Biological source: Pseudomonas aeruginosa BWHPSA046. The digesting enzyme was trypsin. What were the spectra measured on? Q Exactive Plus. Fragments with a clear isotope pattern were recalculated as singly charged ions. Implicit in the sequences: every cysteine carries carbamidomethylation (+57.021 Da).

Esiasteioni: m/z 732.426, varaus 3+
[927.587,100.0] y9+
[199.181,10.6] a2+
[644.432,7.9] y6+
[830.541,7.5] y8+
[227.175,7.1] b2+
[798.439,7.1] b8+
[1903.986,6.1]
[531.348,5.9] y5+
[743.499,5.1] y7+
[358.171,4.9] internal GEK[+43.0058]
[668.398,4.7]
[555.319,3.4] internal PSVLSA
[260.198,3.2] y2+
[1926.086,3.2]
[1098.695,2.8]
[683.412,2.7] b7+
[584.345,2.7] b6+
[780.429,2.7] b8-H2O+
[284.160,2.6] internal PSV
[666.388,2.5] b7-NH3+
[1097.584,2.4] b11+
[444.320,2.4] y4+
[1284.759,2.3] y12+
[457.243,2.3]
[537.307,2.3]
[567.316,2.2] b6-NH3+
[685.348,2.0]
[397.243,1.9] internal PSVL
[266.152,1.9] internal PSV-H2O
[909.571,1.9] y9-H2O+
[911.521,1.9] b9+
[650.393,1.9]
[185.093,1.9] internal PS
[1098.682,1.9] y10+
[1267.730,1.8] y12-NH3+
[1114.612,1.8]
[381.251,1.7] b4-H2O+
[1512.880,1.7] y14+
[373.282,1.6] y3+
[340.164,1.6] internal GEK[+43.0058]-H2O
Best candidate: ILTANAVDLGEK[+43.0058]PSVLSAILK
Confidence: 0.90
Modified residues: carbamylation on K12
Theoretical neutral mass: 2194.2573 Da
Share of listed intensity explained: 88%
Bonds covered: 14 of 20
Order taken from the database: T3-A6, G10-E11, L20-K21